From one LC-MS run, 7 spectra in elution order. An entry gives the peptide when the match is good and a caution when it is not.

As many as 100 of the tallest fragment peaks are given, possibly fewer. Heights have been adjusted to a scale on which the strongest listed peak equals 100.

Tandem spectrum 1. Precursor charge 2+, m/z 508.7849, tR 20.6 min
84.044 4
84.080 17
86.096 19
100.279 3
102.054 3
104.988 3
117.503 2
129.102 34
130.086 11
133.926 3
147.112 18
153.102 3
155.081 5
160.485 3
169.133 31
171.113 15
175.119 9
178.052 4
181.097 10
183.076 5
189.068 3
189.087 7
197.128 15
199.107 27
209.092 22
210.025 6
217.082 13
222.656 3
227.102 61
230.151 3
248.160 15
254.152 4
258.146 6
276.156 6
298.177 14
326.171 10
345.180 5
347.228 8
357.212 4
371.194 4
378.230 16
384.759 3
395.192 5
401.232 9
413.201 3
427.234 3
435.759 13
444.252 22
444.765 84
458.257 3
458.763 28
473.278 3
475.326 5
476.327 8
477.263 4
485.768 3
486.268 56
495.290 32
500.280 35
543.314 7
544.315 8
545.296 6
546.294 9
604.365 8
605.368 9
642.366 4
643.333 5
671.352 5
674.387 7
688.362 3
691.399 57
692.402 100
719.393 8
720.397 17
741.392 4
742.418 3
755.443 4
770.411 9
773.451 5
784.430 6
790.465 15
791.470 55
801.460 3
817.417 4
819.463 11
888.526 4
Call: [Formyl]-TPVSEKVTK
Confidence in the match: 75%
Other contenders: none
Ions assigned: 227.102 (b2), 691.399 (y6), 129.102 (y1-H2O), 199.107 (a2), 209.092 (b2-H2O), 147.112 (y1), 84.080 (K-NH3 immonium), 248.160 (y2), 790.465 (y7), 298.177 (a3), 130.086 (y1-NH3), 326.171 (b3), 347.228 (y3), 604.365 (y5), 475.326 (y4), 395.192 (b4-H2O), 84.044 (E-H2O immonium), 357.212 (int. EKV), 413.201 (b4), 458.257 (int. EKVT), 230.151 (y2-H2O), 102.054 (a1)

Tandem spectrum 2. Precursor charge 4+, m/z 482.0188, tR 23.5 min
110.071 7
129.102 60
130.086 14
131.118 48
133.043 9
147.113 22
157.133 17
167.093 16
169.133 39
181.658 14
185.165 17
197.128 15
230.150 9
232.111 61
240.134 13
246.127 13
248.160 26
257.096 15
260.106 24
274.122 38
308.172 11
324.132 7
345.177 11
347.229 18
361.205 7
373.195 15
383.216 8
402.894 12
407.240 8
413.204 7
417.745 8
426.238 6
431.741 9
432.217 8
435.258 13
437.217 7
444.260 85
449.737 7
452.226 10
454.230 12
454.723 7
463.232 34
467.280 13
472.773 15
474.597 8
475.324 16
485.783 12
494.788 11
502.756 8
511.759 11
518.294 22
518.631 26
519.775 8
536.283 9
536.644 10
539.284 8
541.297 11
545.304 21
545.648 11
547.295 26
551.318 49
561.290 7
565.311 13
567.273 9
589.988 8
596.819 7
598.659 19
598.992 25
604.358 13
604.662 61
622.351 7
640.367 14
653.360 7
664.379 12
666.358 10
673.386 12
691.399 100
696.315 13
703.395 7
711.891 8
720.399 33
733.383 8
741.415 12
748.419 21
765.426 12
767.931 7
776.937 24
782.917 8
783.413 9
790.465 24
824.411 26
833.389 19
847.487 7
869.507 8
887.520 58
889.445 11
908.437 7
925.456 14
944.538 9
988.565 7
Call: LC[Carbamidomethyl]VLH[Carbamidomethyl]EKTPVSEKVTK
Confidence in the match: 40%
Other contenders: LC[Carbamidomethyl]VLHE[Carbamidomethyl]KTPVSEKVTK, probability 25%; LC[Carbamidomethyl]VLHEK[Carbamidomethyl]TPVSEKVTK, probability 10%
Same sequence; the site is what is uncertain.
Ions assigned for the leading candidate: 691.399 (y6), 444.260 (y8++), 232.111 (int. C[Carbamidomethyl]V-CO), 604.662 (y15+++), 129.102 (y1-H2O), 887.520 (y8), 551.318 (y14+++), 169.133 (int. PV-CO), 274.122 (b2), 720.399 (y12++), 248.160 (y2), 518.631 (y13+++ 13C), 790.465 (y7), 260.106 (int. C[Carbamidomethyl]V), 776.937 (y13++), 147.113 (y1), 518.294 (y13+++), 347.229 (y3), 475.324 (y4), 197.128 (int. PV), 373.195 (b3), 640.367 (int. PVSEKV), 130.086 (y1-NH3), 435.258 (y8-H2O++), 246.127 (a2), 565.311 (int. LH[Carbamidomethyl]EK), 485.783 (y9-H2O++), 673.386 (y6-H2O), 494.788 (y9++), 541.297 (int. PVSEK), 308.172 (int. LH[Carbamidomethyl]), 345.177 (int. SEK), 452.226 (int. H[Carbamidomethyl]EK), 230.150 (y2-H2O), 536.283 (int. VLH[Carbamidomethyl]E), 133.043 (C(cam) immonium), 567.273 (int. C[Carbamidomethyl]VLH[Carbamidomethyl]), 869.507 (y8-H2O), 407.240 (int. VLH[Carbamidomethyl]), 711.891 (y12-NH3++), 519.775 (b8++), 437.217 (int. LH[Carbamidomethyl]E), 324.132 (int. H[Carbamidomethyl]E), 110.071 (H immonium), 988.565 (y9), 413.204 (int. PVSE), 767.931 (y13-H2O++)

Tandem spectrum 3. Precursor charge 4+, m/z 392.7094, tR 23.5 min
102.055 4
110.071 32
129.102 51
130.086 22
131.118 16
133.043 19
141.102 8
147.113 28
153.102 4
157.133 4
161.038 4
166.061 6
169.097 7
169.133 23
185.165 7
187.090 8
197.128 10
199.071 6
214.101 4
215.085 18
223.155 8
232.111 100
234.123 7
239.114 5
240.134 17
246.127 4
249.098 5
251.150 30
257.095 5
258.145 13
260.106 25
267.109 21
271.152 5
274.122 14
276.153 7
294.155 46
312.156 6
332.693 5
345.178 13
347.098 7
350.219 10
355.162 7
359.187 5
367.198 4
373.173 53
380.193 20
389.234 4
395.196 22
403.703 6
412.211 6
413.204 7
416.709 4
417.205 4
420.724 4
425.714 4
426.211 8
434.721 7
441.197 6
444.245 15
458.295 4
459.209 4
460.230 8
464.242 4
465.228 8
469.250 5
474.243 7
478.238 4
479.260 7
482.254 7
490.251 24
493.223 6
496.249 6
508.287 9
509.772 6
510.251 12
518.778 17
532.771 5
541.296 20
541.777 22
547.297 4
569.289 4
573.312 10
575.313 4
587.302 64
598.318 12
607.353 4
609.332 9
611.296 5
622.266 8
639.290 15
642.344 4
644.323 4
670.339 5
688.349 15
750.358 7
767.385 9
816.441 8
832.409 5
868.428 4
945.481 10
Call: LC[Carbamidomethyl]VLHEKTPVS[Formyl]EK
Confidence in the match: 85%
Other contenders: none
Ions assigned: 587.302 (y5), 373.173 (y3-H2O), 129.102 (y1-H2O), 294.155 (y5++), 110.071 (H immonium), 147.113 (y1), 490.251 (y4), 541.777 (y9++), 130.086 (y1-NH3), 380.193 (int. LHE), 133.043 (C(cam) immonium), 688.349 (y6), 274.122 (b2), 258.145 (y2-H2O), 510.251 (int. C[Carbamidomethyl]VLH), 598.318 (y10++), 350.219 (int. VLH), 945.481 (y8), 508.287 (int. LHEK), 187.090 (y3-H2O++), 816.441 (y7), 482.254 (b8-H2O++), 479.260 (int. VLHE), 276.153 (y2), 413.204 (int. TPVS[Formyl]), 312.156 (int. PVS[Formyl]), 496.249 (int. HEKT), 441.197 (int. PVS[Formyl]E), 670.339 (y6-H2O), 532.771 (y9-H2O++), 464.242 (y8-H2O++), 102.055 (E immonium), 246.127 (a2), 569.289 (y5-H2O)

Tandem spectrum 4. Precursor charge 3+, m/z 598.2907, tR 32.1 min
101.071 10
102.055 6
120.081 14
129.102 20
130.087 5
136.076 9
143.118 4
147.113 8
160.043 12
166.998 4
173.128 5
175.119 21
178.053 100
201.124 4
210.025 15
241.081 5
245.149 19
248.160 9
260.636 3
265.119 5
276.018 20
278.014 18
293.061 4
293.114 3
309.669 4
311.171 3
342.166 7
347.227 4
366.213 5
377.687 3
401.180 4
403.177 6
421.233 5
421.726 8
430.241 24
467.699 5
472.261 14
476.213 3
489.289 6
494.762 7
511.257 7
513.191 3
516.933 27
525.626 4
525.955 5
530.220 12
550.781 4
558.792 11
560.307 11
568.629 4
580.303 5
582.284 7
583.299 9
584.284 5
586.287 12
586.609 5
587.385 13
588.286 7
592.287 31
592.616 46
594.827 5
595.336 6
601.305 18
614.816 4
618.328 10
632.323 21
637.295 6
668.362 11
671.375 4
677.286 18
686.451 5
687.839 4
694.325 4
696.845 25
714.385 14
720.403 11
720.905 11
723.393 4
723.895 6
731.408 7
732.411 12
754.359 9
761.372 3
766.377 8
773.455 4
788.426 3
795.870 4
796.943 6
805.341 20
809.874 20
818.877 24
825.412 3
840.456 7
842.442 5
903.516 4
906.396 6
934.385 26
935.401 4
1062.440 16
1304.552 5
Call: [Formyl]-SEREFQEQLESARR
Confidence in the match: 60%
Other contenders: S[Formyl]EREFQEQLESARR, probability 25%
Same sequence; the site is what is uncertain.
Ions assigned for the leading candidate: 592.616 (parent-NH3+++), 592.287 (parent-H2O+++), 516.933 (y12+++), 934.385 (b7), 696.845 (y11++), 430.241 (y7++), 175.119 (y1), 632.323 (y10++), 805.341 (b6), 809.874 (b13++), 245.149 (y4++), 601.305 (y5-NH3), 677.286 (b5), 1062.440 (b8), 472.261 (y4-NH3), 714.385 (y6-NH3), 120.081 (F immonium), 530.220 (b4), 558.792 (y9++), 101.071 (Q immonium), 618.328 (y5), 766.377 (y12-NH3++), 421.726 (y7-NH3++), 494.762 (y8++), 731.408 (y6), 102.055 (E immonium), 489.289 (y4), 403.177 (b6++), 906.396 (a7), 366.213 (y6++), 467.699 (b7++), 842.442 (y7-NH3), 421.233 (y7-H2O++), 687.839 (y11-H2O++), 401.180 (b3), 309.669 (y5++), 513.191 (b4-NH3)

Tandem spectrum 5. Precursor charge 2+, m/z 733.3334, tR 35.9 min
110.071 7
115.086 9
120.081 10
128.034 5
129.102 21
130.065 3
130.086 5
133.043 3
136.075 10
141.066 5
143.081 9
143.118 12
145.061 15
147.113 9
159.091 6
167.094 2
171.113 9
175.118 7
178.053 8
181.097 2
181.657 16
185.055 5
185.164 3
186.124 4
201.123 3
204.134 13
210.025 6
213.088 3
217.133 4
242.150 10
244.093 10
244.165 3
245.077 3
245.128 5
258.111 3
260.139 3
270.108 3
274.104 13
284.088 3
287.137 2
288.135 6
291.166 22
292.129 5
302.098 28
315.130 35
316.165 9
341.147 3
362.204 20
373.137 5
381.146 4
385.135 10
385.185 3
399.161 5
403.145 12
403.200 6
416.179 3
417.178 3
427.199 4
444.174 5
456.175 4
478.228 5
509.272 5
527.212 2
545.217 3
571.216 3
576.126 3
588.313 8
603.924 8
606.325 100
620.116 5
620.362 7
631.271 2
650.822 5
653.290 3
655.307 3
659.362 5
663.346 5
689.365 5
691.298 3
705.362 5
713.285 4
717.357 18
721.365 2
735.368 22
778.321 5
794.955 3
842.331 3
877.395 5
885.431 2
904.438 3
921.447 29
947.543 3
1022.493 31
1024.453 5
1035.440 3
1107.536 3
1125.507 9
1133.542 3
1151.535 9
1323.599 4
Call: AAD[Carbamidomethyl]ETWEPFASGK
Confidence in the match: 75%
Other contenders: [Carbamidomethyl]-AADETWEPFASGK, probability 10%
Same sequence; the site is what is uncertain.
Ions assigned for the leading candidate: 606.325 (y6), 315.130 (b3), 1022.493 (y9), 921.447 (y8), 302.098 (int. D[Carbamidomethyl]E), 291.166 (y3), 735.368 (y7), 129.102 (y1-H2O), 362.204 (y4), 717.357 (y7-H2O), 145.061 (int. SG), 274.104 (int. D[Carbamidomethyl]E-CO), 204.134 (y2), 403.145 (int. D[Carbamidomethyl]ET), 120.081 (F immonium), 244.093 (int. AD[Carbamidomethyl]), 385.135 (int. D[Carbamidomethyl]ET-H2O), 147.113 (y1), 1151.535 (y10), 316.165 (int. PFA), 115.086 (a2), 143.081 (b2), 588.313 (y6-H2O), 403.200 (int. PFAS), 159.091 (W immonium), 288.135 (int. TW), 373.137 (int. AD[Carbamidomethyl]E), 130.086 (y1-NH3), 509.272 (y5), 245.128 (int. PF), 444.174 (b4), 217.133 (int. PF-CO), 186.124 (y2-H2O), 713.285 (b6-H2O), 417.178 (int. ETW), 416.179 (a4), 842.331 (b7-H2O), 545.217 (b5), 284.088 (int. D[Carbamidomethyl]E-H2O), 653.290 (y11-H2O++), 260.139 (int. TW-CO), 527.212 (b5-H2O), 287.137 (a3)

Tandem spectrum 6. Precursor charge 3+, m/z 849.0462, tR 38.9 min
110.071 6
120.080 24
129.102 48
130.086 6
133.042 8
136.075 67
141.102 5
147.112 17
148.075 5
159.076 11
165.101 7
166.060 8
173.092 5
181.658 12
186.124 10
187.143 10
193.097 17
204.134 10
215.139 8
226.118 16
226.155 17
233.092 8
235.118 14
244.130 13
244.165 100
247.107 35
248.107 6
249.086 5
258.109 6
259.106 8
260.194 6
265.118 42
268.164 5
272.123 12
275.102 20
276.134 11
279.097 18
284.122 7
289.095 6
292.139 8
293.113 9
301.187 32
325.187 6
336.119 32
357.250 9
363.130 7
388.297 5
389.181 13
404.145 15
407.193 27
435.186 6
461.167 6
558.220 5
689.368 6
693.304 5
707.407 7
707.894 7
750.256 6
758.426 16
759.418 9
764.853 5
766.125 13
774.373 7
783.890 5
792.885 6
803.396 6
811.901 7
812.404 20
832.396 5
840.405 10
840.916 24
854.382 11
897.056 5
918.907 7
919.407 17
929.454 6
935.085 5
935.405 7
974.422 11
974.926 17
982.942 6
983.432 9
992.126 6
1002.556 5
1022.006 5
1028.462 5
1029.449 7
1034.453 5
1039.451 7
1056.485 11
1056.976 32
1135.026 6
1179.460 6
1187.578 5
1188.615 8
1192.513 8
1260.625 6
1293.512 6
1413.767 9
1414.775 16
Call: YNGVFQEC[Carbamidomethyl]C[Carbamidomethyl]QAEDK[Carboxymethyl]GAC[Carbamidomethyl]LLPK
Confidence in the match: 40%
Other contenders: none
Ions assigned: 244.165 (y2), 136.075 (Y immonium), 129.102 (y1-H2O), 120.080 (F immonium), 226.155 (y2-H2O), 974.926 (y16-NH3++ 13C), 147.112 (y1), 758.426 (y7), 974.422 (y16-NH3++), 854.382 (y14++), 357.250 (y3), 133.042 (C(cam) immonium), 1188.615 (y10), 918.907 (y15++), 774.373 (y13++), 130.086 (y1-NH3), 982.942 (y16++)

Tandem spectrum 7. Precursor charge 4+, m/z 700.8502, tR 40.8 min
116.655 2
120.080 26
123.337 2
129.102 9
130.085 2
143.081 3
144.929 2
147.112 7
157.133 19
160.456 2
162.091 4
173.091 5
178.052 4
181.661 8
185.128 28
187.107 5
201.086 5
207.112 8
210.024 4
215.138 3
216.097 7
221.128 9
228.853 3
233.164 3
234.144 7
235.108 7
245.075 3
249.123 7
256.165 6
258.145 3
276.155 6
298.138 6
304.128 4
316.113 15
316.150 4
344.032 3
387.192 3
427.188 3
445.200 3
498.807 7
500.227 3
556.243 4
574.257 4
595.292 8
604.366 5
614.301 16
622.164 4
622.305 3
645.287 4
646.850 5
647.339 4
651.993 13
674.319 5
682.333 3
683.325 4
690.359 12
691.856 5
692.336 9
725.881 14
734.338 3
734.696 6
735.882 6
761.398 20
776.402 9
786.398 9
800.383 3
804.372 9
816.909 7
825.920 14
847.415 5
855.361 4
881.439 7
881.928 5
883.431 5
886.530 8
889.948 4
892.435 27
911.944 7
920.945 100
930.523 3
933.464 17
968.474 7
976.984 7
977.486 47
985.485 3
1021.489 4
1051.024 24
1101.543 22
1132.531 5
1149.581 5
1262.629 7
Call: unassigned

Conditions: Organism: Mus musculus. Sample conditions: material: keratinocytes; genotype: Cre-inducible TurboID-MAP3K1 transgenic. The proteins had been digested by trypsin. Acquired on Orbitrap Eclipse with HCD.